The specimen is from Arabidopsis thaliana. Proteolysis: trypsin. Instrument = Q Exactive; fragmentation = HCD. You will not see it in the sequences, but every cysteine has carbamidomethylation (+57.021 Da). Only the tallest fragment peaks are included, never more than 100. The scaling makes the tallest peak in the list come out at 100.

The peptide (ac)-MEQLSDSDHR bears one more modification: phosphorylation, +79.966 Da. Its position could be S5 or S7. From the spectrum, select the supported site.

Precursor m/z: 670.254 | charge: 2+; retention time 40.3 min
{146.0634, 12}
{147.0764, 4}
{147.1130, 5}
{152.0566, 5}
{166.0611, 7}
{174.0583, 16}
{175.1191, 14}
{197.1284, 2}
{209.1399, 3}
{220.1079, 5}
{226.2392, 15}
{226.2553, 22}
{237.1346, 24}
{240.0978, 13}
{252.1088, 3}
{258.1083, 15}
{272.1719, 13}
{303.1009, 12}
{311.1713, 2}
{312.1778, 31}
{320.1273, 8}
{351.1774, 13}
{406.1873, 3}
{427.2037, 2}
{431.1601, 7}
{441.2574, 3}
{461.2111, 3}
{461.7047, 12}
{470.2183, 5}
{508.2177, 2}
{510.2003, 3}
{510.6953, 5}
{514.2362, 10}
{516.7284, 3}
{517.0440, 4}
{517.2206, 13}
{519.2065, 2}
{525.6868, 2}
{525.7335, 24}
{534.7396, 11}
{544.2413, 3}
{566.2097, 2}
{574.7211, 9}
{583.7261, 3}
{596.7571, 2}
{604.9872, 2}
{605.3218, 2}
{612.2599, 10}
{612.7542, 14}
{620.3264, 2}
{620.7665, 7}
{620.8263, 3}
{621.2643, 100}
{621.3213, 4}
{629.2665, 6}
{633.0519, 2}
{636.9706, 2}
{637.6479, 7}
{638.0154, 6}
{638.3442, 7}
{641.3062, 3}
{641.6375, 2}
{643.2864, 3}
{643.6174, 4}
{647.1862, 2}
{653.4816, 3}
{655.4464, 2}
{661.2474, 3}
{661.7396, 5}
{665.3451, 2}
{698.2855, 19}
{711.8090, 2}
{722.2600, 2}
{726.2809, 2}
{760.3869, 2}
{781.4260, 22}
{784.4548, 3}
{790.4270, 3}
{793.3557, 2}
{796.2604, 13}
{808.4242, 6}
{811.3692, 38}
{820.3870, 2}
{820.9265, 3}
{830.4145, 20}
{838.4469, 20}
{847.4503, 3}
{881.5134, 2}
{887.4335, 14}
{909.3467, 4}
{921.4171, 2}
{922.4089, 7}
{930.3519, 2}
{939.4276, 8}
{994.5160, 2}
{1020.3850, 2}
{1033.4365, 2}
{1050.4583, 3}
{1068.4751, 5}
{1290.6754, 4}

So it is S5: (ac)-MEQLS(ph)DSDHR. y4 at 514.2362 and y5 at 629.2665 can be matched with the modification on S5, but not with it on S7.

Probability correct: 99%
What each peak is: 621.26 parent-H3PO4++; 811.37 y7-H3PO4; 312.18 y2; 698.29 y6-H3PO4; 174.06 b1; 258.11 int EQ; 175.12 y1; 240.10 int EQ-H2O; 796.26 y6; 146.06 a1; 303.10 b2; 534.74 y9-H3PO4++; 514.24 y4; 574.72 y9-H2O++; 939.43 y8-H3PO4; 431.16 b3; 629.27 y5; 510.70 y8-NH3++; 1068.48 y9-H3PO4; 470.22 y8-H3PO4++; 661.74 parent-NH3++; 909.35 y7; 661.25 parent-H2O++; 544.24 b4; 583.73 y9++; 406.19 y7-H3PO4++; 510.20 y8-H2O++; 427.20 y3; 1020.39 y8-NH3; 930.35 b8-H3PO4; 519.21 y8++